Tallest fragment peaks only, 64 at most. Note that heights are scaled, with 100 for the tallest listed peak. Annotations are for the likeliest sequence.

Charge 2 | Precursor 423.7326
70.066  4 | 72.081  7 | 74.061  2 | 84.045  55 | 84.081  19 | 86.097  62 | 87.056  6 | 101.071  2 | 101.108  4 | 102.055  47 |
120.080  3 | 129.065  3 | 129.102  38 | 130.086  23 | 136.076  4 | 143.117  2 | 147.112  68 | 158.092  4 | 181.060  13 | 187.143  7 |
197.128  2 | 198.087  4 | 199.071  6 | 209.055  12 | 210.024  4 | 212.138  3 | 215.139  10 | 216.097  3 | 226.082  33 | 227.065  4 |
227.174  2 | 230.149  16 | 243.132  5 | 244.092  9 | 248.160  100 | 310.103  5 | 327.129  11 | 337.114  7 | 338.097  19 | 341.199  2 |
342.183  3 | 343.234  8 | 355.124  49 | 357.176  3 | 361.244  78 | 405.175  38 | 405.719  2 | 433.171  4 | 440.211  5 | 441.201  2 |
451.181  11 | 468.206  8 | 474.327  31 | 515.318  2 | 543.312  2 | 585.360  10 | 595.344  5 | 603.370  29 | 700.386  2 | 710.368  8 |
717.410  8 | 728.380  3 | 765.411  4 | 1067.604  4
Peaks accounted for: 74.061 -> Imm-T; 84.045 -> Imm-E-18; 84.081 -> Imm-K-17; 86.097 -> Imm-L/I; 87.056 -> Imm-N; 101.108 -> Imm-K; 102.055 -> a1; 129.102 -> y1-18; 130.086 -> y1-17; 147.112 -> y1; 187.143 -> int LT-28; 197.128 -> int LT-18; 215.139 -> int LT; 216.097 -> a2; 226.082 -> b2-18; 227.065 -> b2-17; 227.174 -> int LL; 230.149 -> y2-18; 243.132 -> int EL; 244.092 -> b2; 248.160 -> y2; 343.234 -> y3-18; 355.124 -> b3-18; 357.176 -> int NEL; 361.244 -> y3; 468.206 -> b4-18; 474.327 -> y4; 585.360 -> y5-18; 603.370 -> y5; 700.386 -> y6-17; 717.410 -> y6
Likeliest peptide: ENELLTK, firm, 99%
Monoisotopic mass: 845.4494 Da | Error: +1.4 ppm | Intensity explained: 78% | From protein: Uncharacterized protein (BKM63_19670, A0A1J7C3A5) | Protein's organism: Flavobacterium johnsoniae | Neutral mass: 845.451 Da | Order taken from the database: none

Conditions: The origin of the sample is Flavobacterium johnsoniae. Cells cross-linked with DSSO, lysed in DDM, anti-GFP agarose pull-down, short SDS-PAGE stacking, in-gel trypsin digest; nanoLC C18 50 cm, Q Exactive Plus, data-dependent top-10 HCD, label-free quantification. Sample details: strain: CJ1827 (streptomycin-resistant derivative of ATCC 17061); material: cell lysate; medium: Casitone Yeast Extract (CYE); extract: anti-GFP co-immunoprecipitation after DSSO cross-linking. Digestion protease: trypsin. Acquired on Q Exactive Plus. Fragment peaks have been charge-reduced to 1+ wherever their charge could be determined.